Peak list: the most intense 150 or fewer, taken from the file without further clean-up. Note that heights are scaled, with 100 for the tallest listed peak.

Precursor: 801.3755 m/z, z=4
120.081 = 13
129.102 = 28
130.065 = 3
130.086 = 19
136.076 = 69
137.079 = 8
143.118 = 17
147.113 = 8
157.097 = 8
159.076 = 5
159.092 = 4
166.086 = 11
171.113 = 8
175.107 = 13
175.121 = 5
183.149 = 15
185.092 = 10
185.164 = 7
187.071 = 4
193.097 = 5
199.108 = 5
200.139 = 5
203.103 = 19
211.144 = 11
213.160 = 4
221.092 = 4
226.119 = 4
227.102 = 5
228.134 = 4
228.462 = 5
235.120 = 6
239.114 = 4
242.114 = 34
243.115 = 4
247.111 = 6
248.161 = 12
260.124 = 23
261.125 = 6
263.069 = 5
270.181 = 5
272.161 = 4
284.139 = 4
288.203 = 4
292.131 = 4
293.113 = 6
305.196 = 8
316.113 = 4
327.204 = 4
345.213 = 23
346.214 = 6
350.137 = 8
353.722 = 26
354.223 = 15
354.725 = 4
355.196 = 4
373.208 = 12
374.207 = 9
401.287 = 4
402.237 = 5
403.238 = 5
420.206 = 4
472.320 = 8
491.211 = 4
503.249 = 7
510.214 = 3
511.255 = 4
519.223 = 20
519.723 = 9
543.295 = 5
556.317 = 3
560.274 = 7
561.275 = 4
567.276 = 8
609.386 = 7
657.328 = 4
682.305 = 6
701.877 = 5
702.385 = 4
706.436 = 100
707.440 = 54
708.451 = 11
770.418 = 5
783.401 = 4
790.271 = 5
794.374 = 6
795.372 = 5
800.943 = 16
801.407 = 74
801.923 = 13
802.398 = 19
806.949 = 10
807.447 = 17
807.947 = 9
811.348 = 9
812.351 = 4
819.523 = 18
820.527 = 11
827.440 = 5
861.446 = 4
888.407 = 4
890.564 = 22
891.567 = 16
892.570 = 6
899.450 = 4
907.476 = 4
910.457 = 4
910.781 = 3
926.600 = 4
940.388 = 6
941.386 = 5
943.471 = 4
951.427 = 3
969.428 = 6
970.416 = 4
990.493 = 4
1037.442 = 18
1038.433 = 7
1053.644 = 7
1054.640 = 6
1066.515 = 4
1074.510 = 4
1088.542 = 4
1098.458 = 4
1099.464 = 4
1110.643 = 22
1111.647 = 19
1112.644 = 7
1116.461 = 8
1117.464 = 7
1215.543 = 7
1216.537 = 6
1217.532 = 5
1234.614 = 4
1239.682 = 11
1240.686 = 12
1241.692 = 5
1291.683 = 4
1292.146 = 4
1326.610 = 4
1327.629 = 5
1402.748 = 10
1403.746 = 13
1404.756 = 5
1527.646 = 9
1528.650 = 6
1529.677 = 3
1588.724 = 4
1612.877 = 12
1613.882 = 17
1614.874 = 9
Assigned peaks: {"120.081": "imm F", "129.102": "y1-H2O", "130.086": "y1-NH3", "136.076": "imm Y", "137.079": "imm Y 13C", "147.113": "y1", "159.092": "imm W", "226.119": "b2-H2O", "227.102": "b2-NH3", "248.161": "y2", "284.139": "y5++", "316.113": "internal EGE", "350.137": "internal GYE", "420.206": "y4", "491.211": "internal PYTE", "510.214": "y9-H2O++", "519.223": "y9++", "519.723": "y9++ 13C", "543.295": "b4", "560.274": "b9++", "567.276": "y5", "657.328": "b5", "682.305": "y6", "770.418": "b6", "811.348": "y7", "812.351": "y7 13C", "827.440": "b7", "940.388": "y8", "941.386": "y8 13C", "990.493": "b8", "1037.442": "y9", "1074.510": "b18-H2O++", "1098.458": "y19-NH3++", "1527.646": "y13", "1528.650": "y13 13C"}
Top candidate: DKWINIGYEGEELKPYTEPEEDFGDTK (prob. 99%)
Monoisotopic mass: 3201.4666 Da
Organism: Homo sapiens
Precursor neutral mass: 3201.473 Da
Order not fixed by the main ion series: D1-I4, G10-K14, P15-E18, G24-D25
Another precursor seems to contribute: TTGIVM[+15.9949]DSGDGVTHTVPIYEGYALPHAILR (4+), giving b2 203.103, b3 260.124, y2 288.203, b4 373.208, y3 401.287, y4 472.320, y5 609.386, y6 706.436, y7 819.523, y10 1110.643, y11 1239.682, y12 1402.748, y14 1612.877

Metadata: Derived from Homo sapiens. Sample conditions: strain: HEK-293T; material: nuclear extract; extract: mNeonGreen-Trap immunoprecipitation. Enzyme used for proteolysis: trypsin. Instrument used: Orbitrap Exploris 480. Fragmentation used: HCD.